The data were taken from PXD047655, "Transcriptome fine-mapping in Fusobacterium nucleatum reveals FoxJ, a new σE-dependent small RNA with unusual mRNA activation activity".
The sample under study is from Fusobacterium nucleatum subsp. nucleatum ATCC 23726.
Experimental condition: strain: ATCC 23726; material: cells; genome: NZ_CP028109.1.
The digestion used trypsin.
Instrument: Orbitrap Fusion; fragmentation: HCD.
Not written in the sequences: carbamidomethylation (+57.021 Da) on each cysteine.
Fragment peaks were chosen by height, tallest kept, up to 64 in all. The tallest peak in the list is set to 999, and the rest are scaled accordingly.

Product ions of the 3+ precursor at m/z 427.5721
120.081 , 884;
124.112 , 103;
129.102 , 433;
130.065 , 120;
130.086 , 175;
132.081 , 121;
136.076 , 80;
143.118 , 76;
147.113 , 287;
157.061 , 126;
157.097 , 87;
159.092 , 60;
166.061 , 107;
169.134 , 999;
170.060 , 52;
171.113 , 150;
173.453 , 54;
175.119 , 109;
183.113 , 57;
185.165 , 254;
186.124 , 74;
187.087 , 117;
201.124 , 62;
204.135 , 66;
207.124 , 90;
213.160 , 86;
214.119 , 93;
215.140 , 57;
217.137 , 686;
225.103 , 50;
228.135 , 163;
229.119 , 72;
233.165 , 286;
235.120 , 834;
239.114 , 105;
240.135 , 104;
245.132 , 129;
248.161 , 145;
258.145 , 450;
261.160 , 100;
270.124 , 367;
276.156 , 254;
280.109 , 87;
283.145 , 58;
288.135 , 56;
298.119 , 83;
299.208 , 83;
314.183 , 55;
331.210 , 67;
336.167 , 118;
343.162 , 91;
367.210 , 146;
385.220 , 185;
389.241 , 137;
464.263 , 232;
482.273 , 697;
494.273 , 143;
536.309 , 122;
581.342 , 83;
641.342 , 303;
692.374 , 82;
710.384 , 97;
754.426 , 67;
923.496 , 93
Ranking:
#1 LMLGGVEVPHTK, 99%
Modifications: none
Molecular formula: C57H97N15O16S
Calculated mass: 1279.6958 Da
Mass error: -1.1 ppm
Bond coverage: 8 of 11
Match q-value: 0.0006
From protein: 2-C-methyl-D-erythritol 2,4-cyclodiphosphate synthase (ispF, Q8R6E7)
Location: 19-30
Protein's organism: Fusobacterium nucleatum
Observed mass: 1279.694 Da
Fragment ions: y1-H2O = 129.10; y1-NH3 = 130.09; y1 = 147.11; int GGV = 214.12; a2 = 217.14; int LGG = 228.14; b2 = 245.13; y2 = 248.16; int PHT = 336.17; int GGVE = 343.16; y3-H2O = 367.21; y3 = 385.22; y4-H2O = 464.26; y4 = 482.27; y5 = 581.34; y6-H2O = 692.37; y6 = 710.38; y9 = 923.50
Another precursor seems to contribute: VLFYGVR (2+, m/z 427.25): y1 = 175.12; b2 = 213.16; y3 = 331.21; y4 = 494.27; y5 = 641.34; y6 = 754.43